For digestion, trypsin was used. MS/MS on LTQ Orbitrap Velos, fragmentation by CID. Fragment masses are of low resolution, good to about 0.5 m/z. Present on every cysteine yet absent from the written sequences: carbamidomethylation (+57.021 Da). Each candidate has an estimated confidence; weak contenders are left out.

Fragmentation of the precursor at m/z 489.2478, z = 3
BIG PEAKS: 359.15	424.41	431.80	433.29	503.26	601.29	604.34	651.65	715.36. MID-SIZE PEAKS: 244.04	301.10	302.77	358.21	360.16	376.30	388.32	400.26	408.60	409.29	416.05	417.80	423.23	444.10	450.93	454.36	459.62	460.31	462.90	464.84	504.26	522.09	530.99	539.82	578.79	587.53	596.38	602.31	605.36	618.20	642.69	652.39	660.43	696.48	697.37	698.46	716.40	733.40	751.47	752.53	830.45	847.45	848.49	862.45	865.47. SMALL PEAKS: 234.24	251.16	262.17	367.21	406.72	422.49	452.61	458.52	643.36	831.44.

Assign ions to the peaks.
388.32 → y3 +LQK
503.26 → y4 +D
604.34 → y5 +T
751.47 → y6 +F
376.30 → y6^2
865.47 → y7 +N
433.29 → y7^2
359.15 → b3 +RSD
601.29 → b5 +LE
301.10 → b5^2
715.36 → b6 +N
358.21 → b6^2
862.45 → b7 +F
431.80 → b7^2
539.82 → b9^2 +TD
596.38 → b10^2 +L
660.43 → b11^2 +Q
733.40 → y6-H2O
847.45 → y7-H2O
424.41 → y7-H2O^2
697.37 → b6-H2O
587.53 → b10-H2O^2
360.16 → b3+i
504.26 → y4+i
602.31 → b5+i
605.36 → y5+i
716.40 → b6+i
752.53 → y6+i

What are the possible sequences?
{"RSDLENFTDLQK": 0.99}